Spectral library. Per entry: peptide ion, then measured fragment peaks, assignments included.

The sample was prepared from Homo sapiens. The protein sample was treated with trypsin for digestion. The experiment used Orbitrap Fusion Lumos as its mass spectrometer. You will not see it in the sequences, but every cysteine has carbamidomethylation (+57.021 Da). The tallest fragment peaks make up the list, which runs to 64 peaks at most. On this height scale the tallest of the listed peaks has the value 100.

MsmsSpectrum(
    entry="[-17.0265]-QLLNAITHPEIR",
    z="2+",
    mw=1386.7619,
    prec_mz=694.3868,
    ms2=[(1100.575, 6.6, "b10"), (1083.546, 2.8, "b10-NH3"), (1061.542, 5.0), (1050.570, 19.6, "y9"), (1033.548, 2.9, "y9-NH3"), (977.544, 5.6), (946.513, 2.1), (936.527, 27.6, "y8"), (876.469, 2.3), (875.477, 8.7), (874.479, 6.4, "b8"), (865.490, 50.9, "y7"), (864.459, 4.9), (857.461, 3.6), (856.471, 6.1, "b8-H2O"), (846.485, 3.4, "a8"), (829.462, 2.0), (752.406, 100.0, "y6"), (737.420, 7.9, "b7"), (735.388, 2.4), (734.393, 2.3, "y6-H2O"), (720.396, 4.0, "b7-NH3"), (719.411, 3.1, "b7-H2O"), (708.379, 2.1), (685.878, 15.2, "p-NH3^2+"), (685.385, 3.0, "p-H2O^2+"), (651.359, 42.1, "y5"), (636.372, 5.4, "b6"), (591.350, 6.8), (582.331, 4.4, "y10^2+"), (581.284, 2.0), (525.789, 10.5, "y9^2+"), (523.288, 85.0, "b5"), (514.299, 75.7, "y4"), (508.763, 3.3), (497.272, 5.5, "y4-NH3"), (496.284, 2.4, "y4-H2O"), (495.292, 2.0, "a5"), (468.766, 5.4, "y8^2+"), (452.250, 27.8, "b4"), (433.248, 6.5, "y7^2+"), (425.245, 2.6), (424.255, 7.6, "a4"), (417.245, 2.5, "y3"), (407.229, 10.9), (376.706, 5.7, "y6^2+"), (367.233, 3.4), (338.207, 13.8, "b3"), (326.183, 4.6), (310.213, 4.0, "a3"), (299.171, 9.0, "internal LNA"), (288.203, 27.1, "y2"), (271.175, 2.0, "y2-NH3"), (254.149, 2.7), (239.112, 2.0, "internal TH"), (228.134, 18.8, "internal LN"), (215.138, 2.1, "internal IT"), (200.139, 2.3, "internal LN-CO"), (197.128, 3.3, "a2"), (186.086, 4.1, "internal NA"), (183.112, 2.9), (178.220, 1.9), (175.118, 10.1, "y1"), (158.092, 3.8, "y1-NH3")]
)
Confidence: 0.99